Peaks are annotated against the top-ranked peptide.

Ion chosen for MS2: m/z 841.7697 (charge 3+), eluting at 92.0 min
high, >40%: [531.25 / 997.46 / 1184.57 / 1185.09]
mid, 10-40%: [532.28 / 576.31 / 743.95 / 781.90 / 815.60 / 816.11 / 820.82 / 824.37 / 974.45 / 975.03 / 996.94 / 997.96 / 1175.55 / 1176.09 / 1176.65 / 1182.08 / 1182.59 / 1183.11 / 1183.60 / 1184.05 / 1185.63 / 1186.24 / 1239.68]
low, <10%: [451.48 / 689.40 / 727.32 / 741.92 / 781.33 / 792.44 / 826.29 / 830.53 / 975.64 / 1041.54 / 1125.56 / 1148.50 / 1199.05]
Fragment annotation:
531.25: y5
1176.65: y11
974.45: y19++
576.31: b3 +[TMTpro]-GVD
689.40: b4 +I
997.46: b17++
1175.55: b21++
532.28: y5 13C
Rank 1: [TMTpro]-GVDIVNMSIGGLPALNDGNNAR with a sodium ion in place of a proton (+21.982 Da) (unlocalised)
Conf.: possible

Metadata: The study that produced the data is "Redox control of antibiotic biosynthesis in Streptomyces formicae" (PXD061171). Origin (species): Streptomyces formicae. The sample: material: whole-cell biomass; medium: SFM agar; time: 5 days growth. The protein sample was treated with trypsin for digestion. The instrument was Orbitrap Eclipse, and the fragmentation method was CID. Expect fragment mass errors of up to 0.5 m/z.